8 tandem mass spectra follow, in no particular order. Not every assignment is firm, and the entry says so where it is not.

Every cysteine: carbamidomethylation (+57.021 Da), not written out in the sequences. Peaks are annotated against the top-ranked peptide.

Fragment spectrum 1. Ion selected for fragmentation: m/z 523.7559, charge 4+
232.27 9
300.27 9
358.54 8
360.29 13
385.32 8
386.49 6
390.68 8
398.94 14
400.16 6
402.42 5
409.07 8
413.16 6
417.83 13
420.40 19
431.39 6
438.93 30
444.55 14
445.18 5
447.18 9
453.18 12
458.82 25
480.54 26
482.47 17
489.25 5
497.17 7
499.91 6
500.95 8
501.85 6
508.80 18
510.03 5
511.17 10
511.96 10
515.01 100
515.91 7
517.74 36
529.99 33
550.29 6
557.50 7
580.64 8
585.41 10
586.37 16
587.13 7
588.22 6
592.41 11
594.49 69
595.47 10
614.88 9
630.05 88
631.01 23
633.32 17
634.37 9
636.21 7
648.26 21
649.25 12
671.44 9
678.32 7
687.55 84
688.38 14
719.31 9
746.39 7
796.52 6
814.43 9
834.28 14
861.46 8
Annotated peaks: y8++ (480.54) | y9++ (529.99) | y10++ (594.49) | y11++ (630.05) | y11+++ (420.40) | y12++ (687.55) | y12+++ (458.82) | y13+++ (482.47) | y16+++ (592.41) | b3 (447.18) | b5 (648.26) | b6 (719.31) | b7 (834.28) | b9++ (517.74) | y3-H2O (385.32) | b9-H2O++ (508.80) | y5-NH3 or y10-H2O++ (585.41)
Rank 1: WMESNADAEVEDLKAQKK (confidence 99%)
Share of listed intensity explained: 48%
Order not fixed by the main ion series: W1-M2, S4-N5, E11-K18

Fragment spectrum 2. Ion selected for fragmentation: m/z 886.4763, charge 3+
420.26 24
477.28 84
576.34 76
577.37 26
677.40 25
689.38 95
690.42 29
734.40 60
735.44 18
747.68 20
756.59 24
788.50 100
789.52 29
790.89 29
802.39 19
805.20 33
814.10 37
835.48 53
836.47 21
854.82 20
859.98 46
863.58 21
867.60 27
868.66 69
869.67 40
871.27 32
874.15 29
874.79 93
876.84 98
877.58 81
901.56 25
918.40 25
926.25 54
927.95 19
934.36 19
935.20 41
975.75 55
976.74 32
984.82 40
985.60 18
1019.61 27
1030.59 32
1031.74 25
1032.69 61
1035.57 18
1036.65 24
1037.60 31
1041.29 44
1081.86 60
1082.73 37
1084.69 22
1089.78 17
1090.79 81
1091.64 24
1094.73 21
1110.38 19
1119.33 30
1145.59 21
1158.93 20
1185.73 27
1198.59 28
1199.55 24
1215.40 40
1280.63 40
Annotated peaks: y4 (420.26) | y5 (477.28) | y6 (576.34) | y7 (689.38) | y8 (788.50) | y9 (901.56) | y10 (1030.59) | y11 (1145.59) | y19++ (1036.65) | y21++ (1158.93) | y22++ (1215.40) | b13++ (756.59) | b14++ (814.10) | b16++ (935.20) | b17++ (984.82) | b18++ (1041.29) | b19++ (1090.79) | b20++ (1119.33) | y6 13C (577.37) | y7 13C (690.42) | y8 13C (789.52) | y10 13C (1031.74)
Rank 1: QVLEDADLKKEEIDEIVLVGGSTR with an M+1 precursor (confidence 90%)
Share of listed intensity explained: 38%
Order not fixed by the main ion series: Q1-V2, E4-D5, A6-I13, G21-R24

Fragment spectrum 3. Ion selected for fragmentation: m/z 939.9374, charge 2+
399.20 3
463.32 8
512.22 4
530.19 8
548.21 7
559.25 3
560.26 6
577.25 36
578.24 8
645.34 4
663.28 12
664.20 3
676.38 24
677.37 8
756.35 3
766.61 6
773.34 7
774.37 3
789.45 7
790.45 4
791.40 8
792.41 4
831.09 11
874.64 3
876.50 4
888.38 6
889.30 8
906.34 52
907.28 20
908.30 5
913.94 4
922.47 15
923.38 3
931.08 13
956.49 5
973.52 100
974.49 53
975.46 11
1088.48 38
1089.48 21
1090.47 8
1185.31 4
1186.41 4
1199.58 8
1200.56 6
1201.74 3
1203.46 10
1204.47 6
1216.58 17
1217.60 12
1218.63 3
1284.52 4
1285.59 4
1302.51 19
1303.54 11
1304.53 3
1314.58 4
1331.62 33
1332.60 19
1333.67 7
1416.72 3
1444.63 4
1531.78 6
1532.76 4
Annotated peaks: y4 (463.32) | y5 (577.25) | y6 (676.38) | y7 (789.45) | y8 (876.50) | y9 (973.52) | y10 (1088.48) | y11 (1216.58) | y12 (1331.62) | y13 (1444.63) | y14 (1531.78) | y14++ (766.61) | y15++ (831.09) | y16++ (874.64) | b5 (548.21) | b6 (663.28) | b7 (791.40) | b8 (906.34) | b10 (1090.47) | b11 (1203.46) | b12 (1302.51) | b13 (1416.72) | y5-H2O (559.25) | y5-NH3 (560.26) | y9-NH3 (956.49) | y11-NH3 (1199.58) | y12-NH3 (1314.58) | b5-H2O (530.19) | b6-H2O (645.34) | b7-H2O (773.34) | b8-H2O (888.38) | b8-NH3 (889.30) | b12-H2O (1284.52) | p-H2O++ (931.08) | y5 13C (578.24) | b6 13C (664.20) | y6 13C (677.37) | y7 13C (790.45) | b7 13C (792.41) | b8 13C (907.28) | y9 13C (974.49) | y10 13C (1089.48) | y11-NH3 13C (1200.56) | b11 13C (1204.47) | y11 13C (1217.60) | b12 13C (1303.54) | y12 13C (1332.60) | y14 13C (1532.76)
Rank 1: MSESLDQDPSLVNSQTK (confidence 99%)
Share of listed intensity explained: 89%
Order not fixed by the main ion series: S14-K17

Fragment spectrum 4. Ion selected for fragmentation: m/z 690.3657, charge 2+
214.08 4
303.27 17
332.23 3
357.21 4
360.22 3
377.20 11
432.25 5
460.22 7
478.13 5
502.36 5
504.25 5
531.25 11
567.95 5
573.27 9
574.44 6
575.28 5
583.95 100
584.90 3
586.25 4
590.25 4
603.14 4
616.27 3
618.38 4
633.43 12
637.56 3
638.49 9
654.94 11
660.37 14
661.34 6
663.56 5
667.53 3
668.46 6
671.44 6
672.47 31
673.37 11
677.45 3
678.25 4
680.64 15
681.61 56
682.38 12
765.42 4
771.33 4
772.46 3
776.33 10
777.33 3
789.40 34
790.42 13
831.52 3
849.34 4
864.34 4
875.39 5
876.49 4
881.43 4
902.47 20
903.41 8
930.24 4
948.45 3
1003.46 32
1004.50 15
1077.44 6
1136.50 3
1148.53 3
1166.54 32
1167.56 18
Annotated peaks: y2 (303.27) | y3 (432.25) | y4 (531.25) | y5 (660.37) | y6 (789.40) | y7 (902.47) | y8 (1003.46) | y8++ (502.36) | y9 (1166.54) | y9++ (583.95) | y10++ (633.43) | b2 (214.08) | b3 (377.20) | b4 (478.13) | b7 (849.34) | b8 (948.45) | b9 (1077.44) | y6-H2O (771.33) | y9-H2O (1148.53) | b3-NH3 (360.22) | b4-H2O (460.22) | b5-H2O (573.27) | b7-H2O (831.52) | p-H2O++ (681.61) | y5 13C (661.34) | y6 13C (790.42) | y7 13C (903.41) | y8 13C (1004.50) | y9 13C (1167.56)
Rank 1: NVYTIEEVEKR (confidence 90%)
Share of listed intensity explained: 68%
Order not fixed by the main ion series: K10-R11

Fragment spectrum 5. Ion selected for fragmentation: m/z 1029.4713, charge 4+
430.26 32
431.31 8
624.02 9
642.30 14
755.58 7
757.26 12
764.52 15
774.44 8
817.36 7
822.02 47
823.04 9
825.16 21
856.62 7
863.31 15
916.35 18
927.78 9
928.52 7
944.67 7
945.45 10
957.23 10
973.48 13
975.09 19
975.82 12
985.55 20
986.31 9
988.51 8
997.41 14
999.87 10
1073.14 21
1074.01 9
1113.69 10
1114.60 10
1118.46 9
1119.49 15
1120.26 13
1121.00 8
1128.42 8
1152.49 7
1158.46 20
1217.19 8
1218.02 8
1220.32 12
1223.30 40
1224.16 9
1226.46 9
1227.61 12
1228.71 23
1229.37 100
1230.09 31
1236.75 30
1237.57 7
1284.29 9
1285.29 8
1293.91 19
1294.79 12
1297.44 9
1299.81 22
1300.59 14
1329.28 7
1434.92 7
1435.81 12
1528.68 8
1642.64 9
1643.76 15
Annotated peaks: y8 (988.51) | y21++ (1236.75) | b16 (1643.76) | b23++ (1229.37) | b24++ (1293.91) | b28++ (1528.68) | y21-H2O++ (1227.61) | b18-H2O++ (928.52)
Rank 1: DDQPVESTKEASVAGEETLDDQIKDILEATEEDHTEK (confidence 30%)

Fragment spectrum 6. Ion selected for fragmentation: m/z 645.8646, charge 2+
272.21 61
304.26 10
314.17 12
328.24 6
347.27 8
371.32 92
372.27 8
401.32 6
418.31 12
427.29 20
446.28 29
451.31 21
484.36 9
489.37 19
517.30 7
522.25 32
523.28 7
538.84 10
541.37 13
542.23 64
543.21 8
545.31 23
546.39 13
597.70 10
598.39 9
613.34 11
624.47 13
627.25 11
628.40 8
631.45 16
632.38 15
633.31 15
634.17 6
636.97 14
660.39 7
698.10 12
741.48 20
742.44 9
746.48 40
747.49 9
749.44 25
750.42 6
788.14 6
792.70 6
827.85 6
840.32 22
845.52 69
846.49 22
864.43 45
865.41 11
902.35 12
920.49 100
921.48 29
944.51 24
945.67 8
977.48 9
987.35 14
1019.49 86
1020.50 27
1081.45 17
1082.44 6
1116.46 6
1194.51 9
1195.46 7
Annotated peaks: y2 (272.21) | y3 (371.32) | y4 (484.36) | y5 (631.45) | y6 (746.48) | y7 (845.52) | y8 (944.51) | b4 (347.27) | b5 (446.28) | b6 (545.31) | b7 (660.39) | b9 (920.49) | b10 (1019.49) | y5-H2O (613.34) | a5 (418.31) | a6 (517.30) | p-H2O++ (636.97) | y3 13C (372.27) | y6 13C (747.49) | y7 13C (846.49) | b9 13C (921.48) | y8 13C (945.67) | b10 13C (1020.50)
Rank 1: AGAFVVDFLVPR (confidence 99%)
Share of listed intensity explained: 55%
Order not fixed by the main ion series: A1-F4, P11-R12

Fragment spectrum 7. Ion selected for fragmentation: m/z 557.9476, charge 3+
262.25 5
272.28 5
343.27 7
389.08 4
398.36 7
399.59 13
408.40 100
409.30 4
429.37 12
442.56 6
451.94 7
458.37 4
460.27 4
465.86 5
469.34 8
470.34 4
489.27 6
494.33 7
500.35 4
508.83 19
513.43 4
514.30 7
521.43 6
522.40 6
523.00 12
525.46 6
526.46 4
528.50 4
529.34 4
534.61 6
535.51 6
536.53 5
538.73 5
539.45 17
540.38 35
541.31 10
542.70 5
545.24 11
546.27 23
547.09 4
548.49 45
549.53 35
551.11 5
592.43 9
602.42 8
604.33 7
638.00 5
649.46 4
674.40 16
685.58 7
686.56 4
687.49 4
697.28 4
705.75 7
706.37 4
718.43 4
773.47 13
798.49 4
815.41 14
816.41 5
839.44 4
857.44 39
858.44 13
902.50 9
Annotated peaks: y2 (262.25) | y4 (489.27) | y5 (604.33) | y6 (718.43) | y7 (815.41) | y7++ (408.40) | y8++ (465.86) | y9++ (494.33) | y11++ (602.42) | y13++ (687.49) | b4 (398.36) | b5 (469.34) | b9 (857.44) | b9++ (429.37) | b12++ (592.43) | b6-NH3 (539.45) | y7 13C (816.41) | b9 13C (858.44)
Rank 1: KAVVASEGDPNDNLSR (confidence 99%)
Share of listed intensity explained: 40%
Organism: Magallana gigas
Order not fixed by the main ion series: K1-V3, S6-E7, N13-L14, S15-R16

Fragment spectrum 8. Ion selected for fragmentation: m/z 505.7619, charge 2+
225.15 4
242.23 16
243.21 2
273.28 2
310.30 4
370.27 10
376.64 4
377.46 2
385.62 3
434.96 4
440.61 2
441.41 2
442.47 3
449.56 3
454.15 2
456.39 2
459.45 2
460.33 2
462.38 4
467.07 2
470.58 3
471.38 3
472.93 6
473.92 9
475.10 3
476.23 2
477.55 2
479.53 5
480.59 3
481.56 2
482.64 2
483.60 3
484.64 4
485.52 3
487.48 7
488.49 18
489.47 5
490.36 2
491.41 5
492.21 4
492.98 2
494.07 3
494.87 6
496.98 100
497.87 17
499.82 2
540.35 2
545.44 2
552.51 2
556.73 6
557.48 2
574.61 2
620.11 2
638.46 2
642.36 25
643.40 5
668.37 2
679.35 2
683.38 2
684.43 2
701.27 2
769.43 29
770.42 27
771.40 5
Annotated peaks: y2 (310.30) | y4 (540.35) | y5 (668.37) | y6 (769.43) | b2 (242.23) | b4 (471.38) | b6 (701.27) | b2-NH3 (225.15) | p-H2O++ (496.98)
Rank 1: LQTQTEYK (confidence 95%)
Share of listed intensity explained: 39%
Order not fixed by the main ion series: L1-Q2, T5-E6, Y7-K8

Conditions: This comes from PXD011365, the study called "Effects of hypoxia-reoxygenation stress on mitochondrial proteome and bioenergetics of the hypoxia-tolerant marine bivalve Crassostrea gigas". The analysed material came from Magallana gigas. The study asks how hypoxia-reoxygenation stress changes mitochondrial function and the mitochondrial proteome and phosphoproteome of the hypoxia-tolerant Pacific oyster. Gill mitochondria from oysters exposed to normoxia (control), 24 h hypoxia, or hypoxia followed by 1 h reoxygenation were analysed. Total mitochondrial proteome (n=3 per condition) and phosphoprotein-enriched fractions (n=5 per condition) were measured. Protease used: trypsin. Fragment masses are of low resolution, good to about 0.5 m/z.